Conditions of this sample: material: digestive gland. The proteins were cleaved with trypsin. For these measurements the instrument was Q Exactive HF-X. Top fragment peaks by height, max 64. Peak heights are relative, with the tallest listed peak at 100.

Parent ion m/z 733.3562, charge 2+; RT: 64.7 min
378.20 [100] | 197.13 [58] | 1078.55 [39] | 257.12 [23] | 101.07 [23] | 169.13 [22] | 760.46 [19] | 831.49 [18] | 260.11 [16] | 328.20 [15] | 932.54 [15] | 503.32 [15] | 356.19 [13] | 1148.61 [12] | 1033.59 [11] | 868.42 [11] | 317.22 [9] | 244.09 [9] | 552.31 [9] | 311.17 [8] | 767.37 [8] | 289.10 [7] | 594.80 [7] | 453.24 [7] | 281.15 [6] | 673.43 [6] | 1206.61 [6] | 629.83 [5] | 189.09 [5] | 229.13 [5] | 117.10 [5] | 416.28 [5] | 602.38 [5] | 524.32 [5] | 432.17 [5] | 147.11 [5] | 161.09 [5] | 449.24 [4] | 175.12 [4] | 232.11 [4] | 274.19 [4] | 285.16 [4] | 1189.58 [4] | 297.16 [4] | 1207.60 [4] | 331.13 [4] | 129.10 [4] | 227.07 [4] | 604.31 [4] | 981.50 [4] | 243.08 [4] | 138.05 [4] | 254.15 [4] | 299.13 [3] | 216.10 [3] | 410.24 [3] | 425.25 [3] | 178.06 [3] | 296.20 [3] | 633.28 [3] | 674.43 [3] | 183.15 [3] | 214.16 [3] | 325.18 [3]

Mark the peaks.
  175.12 y1 +R
  274.19 y2 +V
  604.31 y5 +NSE
  767.37 y6 +Y
  868.42 y7 +T
  981.50 y8 +L
  1078.55 y9 +P
  1206.61 y10 +Q
  260.11 b2 +VC[Carbamidomethyl]
  1189.58 y10-NH3
  594.80 y10-H2O++
  232.11 a2
  101.07 Q immonium

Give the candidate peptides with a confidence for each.
#1 VC[Carbamidomethyl]QPLTYNSEVR - 0.99

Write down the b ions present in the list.
b2.

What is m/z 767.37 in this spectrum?
m/z 767.37 is y6: the last 6 residues (YNSEVR), charge 1+.